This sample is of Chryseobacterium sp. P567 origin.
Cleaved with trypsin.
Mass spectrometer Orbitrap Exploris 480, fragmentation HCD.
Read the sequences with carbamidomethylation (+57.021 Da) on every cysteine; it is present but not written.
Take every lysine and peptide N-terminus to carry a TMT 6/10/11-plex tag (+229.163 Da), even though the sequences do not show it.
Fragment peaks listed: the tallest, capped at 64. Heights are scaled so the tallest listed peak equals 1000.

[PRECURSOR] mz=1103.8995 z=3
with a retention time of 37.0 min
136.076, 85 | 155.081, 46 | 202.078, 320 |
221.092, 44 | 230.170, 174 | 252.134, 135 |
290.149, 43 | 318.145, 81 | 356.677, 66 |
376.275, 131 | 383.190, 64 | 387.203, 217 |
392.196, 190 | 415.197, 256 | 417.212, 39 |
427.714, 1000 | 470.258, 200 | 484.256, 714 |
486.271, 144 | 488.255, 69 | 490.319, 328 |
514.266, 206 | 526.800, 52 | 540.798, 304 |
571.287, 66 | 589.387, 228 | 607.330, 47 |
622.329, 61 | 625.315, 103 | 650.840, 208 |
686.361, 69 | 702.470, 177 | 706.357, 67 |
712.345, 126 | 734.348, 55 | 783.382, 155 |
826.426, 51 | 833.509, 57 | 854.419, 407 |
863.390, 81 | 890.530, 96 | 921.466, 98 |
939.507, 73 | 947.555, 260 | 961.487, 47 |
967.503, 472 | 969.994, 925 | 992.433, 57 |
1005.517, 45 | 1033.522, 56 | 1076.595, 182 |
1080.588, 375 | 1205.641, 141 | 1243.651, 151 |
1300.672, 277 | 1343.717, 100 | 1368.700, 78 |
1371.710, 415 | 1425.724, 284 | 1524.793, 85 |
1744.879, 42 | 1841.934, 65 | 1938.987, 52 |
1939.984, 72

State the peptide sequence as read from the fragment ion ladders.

Charge 3+ and m/z 1103.8995 put the neutral mass of the precursor at 3308.677 Da.

y ladder (C-terminus first), start = water + proton (19.018):
y1 376.275: +357.257 = K(+229.16)
y2 490.319: +114.044 = N
y3 589.387: +99.068 = V
y4 702.470: +113.083 = L/I
y5 833.509: +131.039 = M
y6 890.530: +57.021 = G
y7 947.555: +57.025 = G
y8 1076.595: +129.040 = E
y9 1205.641: +129.046 = E
y10 1368.700: +163.059 = Y
y11 1425.724: +57.024 = G
y12 1524.793: +99.069 = V
y14 1744.879: +220.086 = a mass that would fit G + Y
y15 1841.934: +97.055 = P
y16 1938.987: +97.053 = P
Subtracting the last y ion from MH+: 1370.70 = residues not identified by this step

Here is the b series, read from the N-terminus and starting from a proton (1.007):
b2 488.255: +487.248 = a gap consistent with E + E, after taking off the terminal +229.16
b3 625.315: +137.060 = H
b4 712.345: +87.030 = S
b5 783.382: +71.037 = A
b6 854.419: +71.037 = A
b7 967.503: +113.084 = L/I
b8 1080.588: +113.085 = L/I
b9 1243.651: +163.063 = Y
b10 1300.672: +57.021 = G
b11 1371.710: +71.038 = A

Together the steps give {487.248}HSAALLYGAPP{220.086}VGYEEGGMLVNK, with each open stretch written as its mass. Each L may be isoleucine.

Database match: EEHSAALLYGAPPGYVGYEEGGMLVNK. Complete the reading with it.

487.248: (+229.16)-EE, 487.248 by calculation
220.086: GY, 220.085 by calculation
Peptide mass: 3308.679 Da (calculated).

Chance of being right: 99%
Peak annotations: imm Y 136.076, internal-PG 155.081, internal-YG 221.092, cleaved tag 230.170, internal-PPG 252.134, internal-PGY 318.145, b4 2+ 356.677, y1 376.275, b5-H2O 2+ 383.190, b5 2+ 392.196, internal-PPGY 415.197, internal-PGYV 417.212, b6 2+ 427.714, b7 2+ 484.256, b2 488.255, y2 490.319, internal-PPGYV 514.266, b8 2+ 540.798, internal-PPGYVG 571.287, y3 589.387, b9 2+ 622.329, b3 625.315, b10 2+ 650.840, b11 2+ 686.361, y4 702.470, b4 712.345, b5 783.382, a6 826.426, y5 833.509, b6 854.419, y6 890.530, y15 2+ 921.466, a7 939.507, y7 947.555, y16-NH3 2+ 961.487, b7 967.503, y16 2+ 969.994, y17 2+ 1005.517, y8 1076.595, b8 1080.588, y9 1205.641, b9 1243.651, b10 1300.672, a11 1343.717, y10 1368.700, b11 1371.710, y11 1425.724, y12 1524.793, y14 1744.879, y15 1841.934, y16 1938.987, y16 isotope 1939.984